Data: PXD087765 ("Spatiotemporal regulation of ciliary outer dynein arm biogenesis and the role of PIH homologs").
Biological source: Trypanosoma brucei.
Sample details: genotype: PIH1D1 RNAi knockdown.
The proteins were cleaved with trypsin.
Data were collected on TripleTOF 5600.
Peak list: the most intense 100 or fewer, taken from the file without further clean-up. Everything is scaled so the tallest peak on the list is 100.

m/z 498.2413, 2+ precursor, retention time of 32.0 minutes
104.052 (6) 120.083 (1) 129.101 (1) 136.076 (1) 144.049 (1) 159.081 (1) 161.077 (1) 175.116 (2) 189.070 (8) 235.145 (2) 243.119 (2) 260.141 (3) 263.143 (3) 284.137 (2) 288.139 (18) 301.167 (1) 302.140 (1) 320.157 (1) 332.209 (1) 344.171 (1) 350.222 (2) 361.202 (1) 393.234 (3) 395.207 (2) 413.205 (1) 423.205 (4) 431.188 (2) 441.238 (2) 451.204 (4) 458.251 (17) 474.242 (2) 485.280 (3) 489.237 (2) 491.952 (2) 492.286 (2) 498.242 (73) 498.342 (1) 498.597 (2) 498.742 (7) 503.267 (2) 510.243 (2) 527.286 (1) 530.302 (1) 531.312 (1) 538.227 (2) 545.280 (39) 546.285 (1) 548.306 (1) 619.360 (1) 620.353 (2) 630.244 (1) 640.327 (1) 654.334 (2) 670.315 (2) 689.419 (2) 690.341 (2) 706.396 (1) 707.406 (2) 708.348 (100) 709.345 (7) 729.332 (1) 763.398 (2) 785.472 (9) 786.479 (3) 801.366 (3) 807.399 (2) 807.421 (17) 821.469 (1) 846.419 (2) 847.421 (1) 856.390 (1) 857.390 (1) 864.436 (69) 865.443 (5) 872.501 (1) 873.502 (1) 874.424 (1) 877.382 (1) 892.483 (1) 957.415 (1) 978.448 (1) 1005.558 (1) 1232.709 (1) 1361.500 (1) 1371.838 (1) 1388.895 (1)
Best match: MGVYSPWR (confident)
Modified residues: none | Monoisotopic mass: 994.4695 Da | Matched intensity: 84% | Cleavages seen: 7 of 7 | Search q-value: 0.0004 | From protein: Carbamoyl phosphate synthase arginine-specific large chain (Tb05.6E7.720, Q57U86) | Protein positions: 1595-1602 | Taxon: Trypanosoma brucei | Precursor neutral mass: 994.468 Da | Stretches of unproven order: none
Explained peaks: y1 +R (175.116), y2 +W (361.202), y3 +P (458.251), y4 +S (545.280), y5 +Y (708.348), y6 +V (807.421), y7 +G (864.436), b2 +MG (189.070), b3 +V (288.139), b4 +Y (451.204), b5 +S (538.227), y2-NH3 (344.171), y3-NH3 (441.238), y4-H2O (527.286), y5-H2O (690.341), y6-H2O 2+ (395.207), y7-H2O (846.419), a2 (161.077), a3 (260.141), a4 (423.205), a5 (510.243), p-H2O 2+ (489.237), p 2+ (498.242), int VY-CO (235.145), int VY (263.143), int PW (284.137), int GVY (320.157), immonium M (104.052), immonium Y (136.076), p 2+ 13C (498.742), y4 13C (546.285), y5 13C (709.345), y7-H2O 13C (847.421), y7 13C (865.443)